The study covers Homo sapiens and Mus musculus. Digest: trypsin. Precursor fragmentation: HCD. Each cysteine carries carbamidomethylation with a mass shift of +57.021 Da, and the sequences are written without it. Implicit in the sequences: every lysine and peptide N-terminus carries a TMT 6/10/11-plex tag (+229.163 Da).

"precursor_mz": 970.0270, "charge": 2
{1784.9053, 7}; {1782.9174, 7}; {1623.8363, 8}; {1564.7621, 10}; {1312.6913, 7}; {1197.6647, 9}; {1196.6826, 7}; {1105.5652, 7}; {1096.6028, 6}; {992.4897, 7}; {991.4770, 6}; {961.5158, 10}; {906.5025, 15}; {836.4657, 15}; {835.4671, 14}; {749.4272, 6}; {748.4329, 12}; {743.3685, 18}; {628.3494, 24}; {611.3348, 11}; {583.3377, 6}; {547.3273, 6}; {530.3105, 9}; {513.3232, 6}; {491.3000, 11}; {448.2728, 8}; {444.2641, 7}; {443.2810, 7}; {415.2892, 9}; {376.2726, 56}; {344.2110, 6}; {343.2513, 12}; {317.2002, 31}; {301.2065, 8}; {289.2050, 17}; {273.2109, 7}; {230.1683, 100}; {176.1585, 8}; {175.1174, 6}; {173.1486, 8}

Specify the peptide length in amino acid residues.
Peptide length = 14 residues.

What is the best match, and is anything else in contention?
SPVDDTFISGSLDK (prob. 0.99)

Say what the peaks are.
mz,ion
376.27,y1
491.30,y2
748.43,y5
835.47,y6
1196.68,y9
317.20,b1
513.32,b3
628.35,b4
743.37,b5
991.48,b7
289.21,a1
961.52,parent-NH3²⁺
230.17,cleaved tag
836.47,y6 iso1

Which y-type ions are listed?
y1, y2, y5, y6 and y9.

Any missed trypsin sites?
There are none.

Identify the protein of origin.
WD repeat-containing protein 82 (WDR82, Q6UXN9, Homo sapiens), residues 116 to 129.

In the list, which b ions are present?
b1, b3, b4, b5 and b7.